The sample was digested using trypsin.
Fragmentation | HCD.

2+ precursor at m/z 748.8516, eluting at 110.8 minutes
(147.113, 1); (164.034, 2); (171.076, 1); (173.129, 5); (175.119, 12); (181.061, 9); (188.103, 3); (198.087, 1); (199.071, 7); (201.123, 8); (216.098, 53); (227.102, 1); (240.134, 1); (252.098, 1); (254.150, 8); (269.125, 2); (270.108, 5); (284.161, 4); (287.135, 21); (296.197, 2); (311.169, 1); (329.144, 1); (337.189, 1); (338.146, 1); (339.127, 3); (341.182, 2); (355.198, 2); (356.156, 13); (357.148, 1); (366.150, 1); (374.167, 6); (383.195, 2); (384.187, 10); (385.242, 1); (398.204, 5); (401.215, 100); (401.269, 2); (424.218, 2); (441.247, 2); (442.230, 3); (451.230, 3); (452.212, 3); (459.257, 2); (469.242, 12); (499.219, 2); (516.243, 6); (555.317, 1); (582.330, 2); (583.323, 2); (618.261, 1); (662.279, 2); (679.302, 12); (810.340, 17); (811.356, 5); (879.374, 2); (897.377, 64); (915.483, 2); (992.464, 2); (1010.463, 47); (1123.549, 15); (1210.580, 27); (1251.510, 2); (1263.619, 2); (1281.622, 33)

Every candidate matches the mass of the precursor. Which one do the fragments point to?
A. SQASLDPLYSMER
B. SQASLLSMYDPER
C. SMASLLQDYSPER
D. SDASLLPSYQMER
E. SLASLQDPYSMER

B - SQASLLSMYDPER. Match counts for b and y ions: 8 for A, 13 for B, 2 for C, 1 for D and 3 for E.

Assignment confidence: probable
Labelled peaks:
| m/z | ion |
|---|---|
| 173.129 | int SL-CO |
| 175.119 | y1 |
| 188.103 | a2 |
| 198.087 | b2-H2O |
| 199.071 | b2-NH3 |
| 201.123 | int SL |
| 216.098 | b2 |
| 227.102 | int PE |
| 269.125 | b3-H2O |
| 270.108 | b3-NH3 |
| 287.135 | b3 |
| 356.156 | b4-H2O |
| 374.167 | b4 |
| 384.187 | y3-NH3 |
| 385.242 | int ASLL |
| 401.215 | y3 |
| 469.242 | b5-H2O |
| 499.219 | y4-NH3 |
| 516.243 | y4 |
| 582.330 | b6-H2O |
| 662.279 | y5-NH3 |
| 679.302 | y5 |
| 810.340 | y6 |
| 879.374 | y7-H2O |
| 897.377 | y7 |
| 1010.463 | y8 |
| 1123.549 | y9 |
| 1210.580 | y10 |
| 1281.622 | y11 |